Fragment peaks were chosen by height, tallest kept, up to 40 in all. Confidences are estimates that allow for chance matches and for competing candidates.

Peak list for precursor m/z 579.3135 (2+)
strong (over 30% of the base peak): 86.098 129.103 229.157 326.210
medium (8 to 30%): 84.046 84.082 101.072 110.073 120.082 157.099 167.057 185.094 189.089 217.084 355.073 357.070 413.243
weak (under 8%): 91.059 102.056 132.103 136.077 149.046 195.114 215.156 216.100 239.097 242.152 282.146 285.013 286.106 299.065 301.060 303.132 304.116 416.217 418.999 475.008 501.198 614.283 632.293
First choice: SESSQLISPPL
Assignment confidence: 0.99
Modified residues: none
Chemical formula: C50H84N12O19
Calculated mass: 1156.5976 Da
Intensity explained: 67%
Cleavages seen: 7 of 10
Neutral mass: 1156.612 Da
Stretches of unproven order: S1-E2, S4-L6
Fragment annotation:
326.210 → y3
229.157 → y2
86.098 → imm(L/I)
185.094 → SP internal
157.099 → SP-CO internal
413.243 → y4
217.084 → b2
189.089 → a2
101.072 → imm(Q)
84.046 → imm(E-H2O)
303.132 → SSQ internal
632.293 → b6
501.198 → b5-H2O
416.217 → SSQL internal
132.103 → y1
614.283 → b6-H2O
216.100 → SQ internal
102.056 → imm(E)
195.114 → PP internal
242.152 → QL internal
286.106 → b3-H2O
304.116 → b3
282.146 → SPP internal

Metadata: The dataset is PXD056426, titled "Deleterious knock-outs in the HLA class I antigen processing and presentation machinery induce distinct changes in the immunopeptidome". The sample analysed here came from Homo sapiens. Digestion enzyme: none used. Spectra were recorded on Q Exactive HF using HCD fragmentation.